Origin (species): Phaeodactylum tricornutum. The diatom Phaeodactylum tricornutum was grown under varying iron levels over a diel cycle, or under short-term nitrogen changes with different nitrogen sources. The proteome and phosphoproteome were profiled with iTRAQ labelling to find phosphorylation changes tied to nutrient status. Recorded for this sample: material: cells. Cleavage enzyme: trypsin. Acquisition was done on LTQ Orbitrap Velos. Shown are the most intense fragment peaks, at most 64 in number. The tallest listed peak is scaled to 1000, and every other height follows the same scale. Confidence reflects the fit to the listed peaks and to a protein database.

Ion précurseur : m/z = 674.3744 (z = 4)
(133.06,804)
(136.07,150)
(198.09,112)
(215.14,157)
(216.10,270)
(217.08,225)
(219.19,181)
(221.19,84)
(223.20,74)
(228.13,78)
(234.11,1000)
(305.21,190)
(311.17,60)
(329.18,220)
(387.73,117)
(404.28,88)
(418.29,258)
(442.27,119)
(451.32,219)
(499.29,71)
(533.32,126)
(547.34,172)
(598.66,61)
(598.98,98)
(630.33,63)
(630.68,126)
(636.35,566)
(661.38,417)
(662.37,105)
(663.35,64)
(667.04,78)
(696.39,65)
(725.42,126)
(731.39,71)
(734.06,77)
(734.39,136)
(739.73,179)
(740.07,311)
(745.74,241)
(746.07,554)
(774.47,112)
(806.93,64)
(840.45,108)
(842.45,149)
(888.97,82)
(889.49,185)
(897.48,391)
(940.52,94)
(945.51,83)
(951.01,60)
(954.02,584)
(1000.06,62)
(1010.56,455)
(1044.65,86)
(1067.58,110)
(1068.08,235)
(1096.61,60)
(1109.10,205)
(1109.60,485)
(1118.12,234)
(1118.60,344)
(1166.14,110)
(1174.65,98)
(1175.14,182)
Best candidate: [+304.2054]-LENLDQK[+304.2054]DDNLINTLITN [99%]
PTMs: an iTRAQ 8-plex tag on the N-terminus and an iTRAQ 8-plex tag on K7
Explained intensity: 59%
Bonds covered: 15 of 17
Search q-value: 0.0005
Organism: Phaeodactylum tricornutum
Order taken from the database: Q6-K7
Labelled peaks:
(133.06,804) <y1>
(136.07,150) <?>
(198.09,112) <?>
(215.14,157) <internal TL>
(216.10,270) <y2-H2O>
(217.08,225) <y2-NH3>
(219.19,181) <?>
(221.19,84) <?>
(223.20,74) <?>
(228.13,78) <internal NL>
(234.11,1000) <y2>
(305.21,190) <whole tag>
(311.17,60) <?>
(329.18,220) <y3-H2O>
(387.73,117) <?>
(404.28,88) <?>
(418.29,258) <b1>
(442.27,119) <y4-H2O>
(451.32,219) <?>
(499.29,71) <?>
(533.32,126) <?>
(547.34,172) <b2>
(598.66,61) <?>
(598.98,98) <?>
(630.33,63) <?>
(630.68,126) <?>
(636.35,566) <?>
(661.38,417) <b3>
(662.37,105) <?>
(663.35,64) <?>
(667.04,78) <?>
(696.39,65) <?>
(725.42,126) <b7++>
(731.39,71) <?>
(734.06,77) <?>
(734.39,136) <?>
(739.73,179) <?>
(740.07,311) <?>
(745.74,241) <?>
(746.07,554) <?>
(774.47,112) <b4>
(806.93,64) <?>
(840.45,108) <b9++>
(842.45,149) <?>
(888.97,82) <b10-NH3++>
(889.49,185) <b5>
(897.48,391) <b10++>
(940.52,94) <?>
(945.51,83) <b11-NH3++>
(951.01,60) <?>
(954.02,584) <b11++>
(1000.06,62) <?>
(1010.56,455) <b12++>
(1044.65,86) <?>
(1067.58,110) <b13++>
(1068.08,235) <b13++ isotope>
(1096.61,60) <?>
(1109.10,205) <b14-H2O++>
(1109.60,485) <b14-NH3++>
(1118.12,234) <b14++>
(1118.60,344) <?>
(1166.14,110) <b15-NH3++>
(1174.65,98) <b15++>
(1175.14,182) <?>